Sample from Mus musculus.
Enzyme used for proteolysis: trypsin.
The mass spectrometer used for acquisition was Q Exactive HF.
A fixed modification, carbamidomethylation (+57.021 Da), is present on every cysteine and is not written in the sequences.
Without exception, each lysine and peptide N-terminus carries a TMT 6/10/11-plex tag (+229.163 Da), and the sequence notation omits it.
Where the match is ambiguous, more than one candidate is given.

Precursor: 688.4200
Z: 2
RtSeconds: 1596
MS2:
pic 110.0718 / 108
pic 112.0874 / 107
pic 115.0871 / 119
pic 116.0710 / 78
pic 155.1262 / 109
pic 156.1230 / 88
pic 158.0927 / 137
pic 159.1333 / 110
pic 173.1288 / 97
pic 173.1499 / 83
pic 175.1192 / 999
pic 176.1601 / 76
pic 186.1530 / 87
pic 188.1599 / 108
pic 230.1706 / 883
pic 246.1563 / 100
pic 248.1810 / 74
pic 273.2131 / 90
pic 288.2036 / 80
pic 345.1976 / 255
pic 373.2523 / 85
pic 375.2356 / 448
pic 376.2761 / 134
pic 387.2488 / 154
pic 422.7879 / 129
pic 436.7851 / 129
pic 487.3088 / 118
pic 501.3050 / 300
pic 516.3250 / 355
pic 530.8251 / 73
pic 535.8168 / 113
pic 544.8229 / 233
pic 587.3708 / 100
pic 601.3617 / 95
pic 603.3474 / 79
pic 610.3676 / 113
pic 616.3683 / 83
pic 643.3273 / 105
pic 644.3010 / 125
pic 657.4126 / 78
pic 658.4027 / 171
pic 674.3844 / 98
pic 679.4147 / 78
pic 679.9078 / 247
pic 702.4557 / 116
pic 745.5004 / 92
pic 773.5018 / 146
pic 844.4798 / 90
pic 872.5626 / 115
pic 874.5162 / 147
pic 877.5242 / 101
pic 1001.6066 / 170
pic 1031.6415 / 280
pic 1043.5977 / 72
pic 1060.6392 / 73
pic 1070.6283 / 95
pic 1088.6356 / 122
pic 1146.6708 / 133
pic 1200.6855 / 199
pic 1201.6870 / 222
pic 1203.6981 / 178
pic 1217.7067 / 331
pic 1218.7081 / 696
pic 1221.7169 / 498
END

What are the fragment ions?
y1 = 175.1192, y2 = 288.2036, y3 = 375.2356, y5 = 603.3474, y6 = 674.3844, y7 = 1031.6415, y7^2 = 516.3250, b1 = 345.1976, b2 = 702.4557, b4 = 872.5626, b4^2 = 436.7851, b5 = 1001.6066, b5^2 = 501.3050, b6 = 1088.6356, b6^2 = 544.8229, b7^2 = 601.3617, y1-NH3 = 158.0927, b6-H2O = 1070.6283, b6-H2O^2 = 535.8168, a3 = 745.5004, a6 = 1060.6392, precursor-H2O^2 = 679.4147, precursor-NH3^2 = 679.9078, internal KAVE = 657.4126, imm R-NH3 = 112.0874, whole tag = 230.1706

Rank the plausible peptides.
{"DKAVESLR": 0.99}

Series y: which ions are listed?
y1, y2, y3, y5, y6 and y7.